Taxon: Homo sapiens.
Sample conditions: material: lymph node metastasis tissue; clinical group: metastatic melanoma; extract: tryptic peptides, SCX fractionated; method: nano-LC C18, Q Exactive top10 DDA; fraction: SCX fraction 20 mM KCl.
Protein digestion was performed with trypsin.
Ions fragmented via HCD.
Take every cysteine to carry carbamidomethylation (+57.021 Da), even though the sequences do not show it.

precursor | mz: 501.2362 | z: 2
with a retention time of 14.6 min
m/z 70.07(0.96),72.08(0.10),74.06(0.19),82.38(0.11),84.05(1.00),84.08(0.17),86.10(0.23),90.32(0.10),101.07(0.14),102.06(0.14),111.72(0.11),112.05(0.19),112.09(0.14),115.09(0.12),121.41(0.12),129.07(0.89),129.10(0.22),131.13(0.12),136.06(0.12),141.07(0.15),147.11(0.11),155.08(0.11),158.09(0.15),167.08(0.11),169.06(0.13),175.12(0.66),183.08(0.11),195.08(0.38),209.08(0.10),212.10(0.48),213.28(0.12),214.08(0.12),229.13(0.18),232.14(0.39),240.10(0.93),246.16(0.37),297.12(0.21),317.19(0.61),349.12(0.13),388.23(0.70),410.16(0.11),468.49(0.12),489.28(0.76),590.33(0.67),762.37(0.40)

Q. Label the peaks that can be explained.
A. imm. T = 74.06 | a1 = 84.05 | imm. Q = 101.07 | imm. R-17 = 112.09 | y1-17 = 158.09 | y1 = 175.12 | a2 = 212.10 | y2-17 = 229.13 | b2 = 240.10 | y2 = 246.16 | b3 = 297.12 | y3 = 317.19 | y4 = 388.23 | y5 = 489.28 | y6 = 590.33 | y8 = 762.37

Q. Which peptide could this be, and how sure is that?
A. (-17.03)-QQGDTTAAAR [very high, 99%]

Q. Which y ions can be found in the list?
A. y1, y2, y3, y4, y5, y6 and y8.